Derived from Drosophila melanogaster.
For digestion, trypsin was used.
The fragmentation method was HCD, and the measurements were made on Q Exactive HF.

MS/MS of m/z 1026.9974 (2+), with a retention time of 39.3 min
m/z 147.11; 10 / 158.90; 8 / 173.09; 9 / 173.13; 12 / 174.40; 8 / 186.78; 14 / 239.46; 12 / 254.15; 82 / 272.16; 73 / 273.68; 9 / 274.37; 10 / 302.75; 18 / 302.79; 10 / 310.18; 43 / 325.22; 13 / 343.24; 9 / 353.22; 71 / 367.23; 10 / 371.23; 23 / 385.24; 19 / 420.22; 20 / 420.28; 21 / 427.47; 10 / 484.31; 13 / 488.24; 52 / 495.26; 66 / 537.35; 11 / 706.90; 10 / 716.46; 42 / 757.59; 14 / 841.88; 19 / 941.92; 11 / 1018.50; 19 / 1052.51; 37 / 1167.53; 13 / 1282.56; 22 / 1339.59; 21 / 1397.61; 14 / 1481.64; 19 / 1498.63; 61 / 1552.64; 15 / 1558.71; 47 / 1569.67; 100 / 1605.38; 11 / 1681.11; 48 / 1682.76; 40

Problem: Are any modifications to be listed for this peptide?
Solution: Modifications to report: none.

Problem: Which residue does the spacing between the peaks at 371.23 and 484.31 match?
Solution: Measured gap 113.08 versus residue mass 113.08: a match to leucine or isoleucine (L/I).

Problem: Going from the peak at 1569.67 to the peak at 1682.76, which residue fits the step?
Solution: The gap comes to 113.09. The residue that fits is leucine or isoleucine (L/I), residue mass 113.08.

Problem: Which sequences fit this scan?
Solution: VATVIATDDDNRTADGQYK
How sure: very high

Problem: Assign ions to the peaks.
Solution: 147.11 y1, 173.09 internal AT, 254.15 b3-H2O, 272.16 b3, 310.18 y2, 353.22 b4-H2O, 371.23 b4, 385.24 internal ATVI, 420.22 y3-H2O, 484.31 b5, 495.26 y4, 537.35 b6-H2O, 841.88 y15++, 1018.50 prec-NH3++, 1052.51 y9, 1167.53 y10, 1282.56 y11, 1498.63 y13, 1552.64 y14-NH3, 1558.71 b15, 1569.67 y14, 1682.76 y15

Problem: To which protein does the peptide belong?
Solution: Sodium/potassium-transporting ATPase subunit alpha (Atpalpha, P13607), residues 17 to 35 (shared; other genes: 1).

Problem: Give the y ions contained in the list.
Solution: y1, y2, y4, y9, y10, y11, y13, y14 and y15.

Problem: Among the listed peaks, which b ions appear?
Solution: b3, b4, b5 and b15.

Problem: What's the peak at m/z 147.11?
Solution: m/z 147.11 represents y1, namely the last residue (K), charge 1+.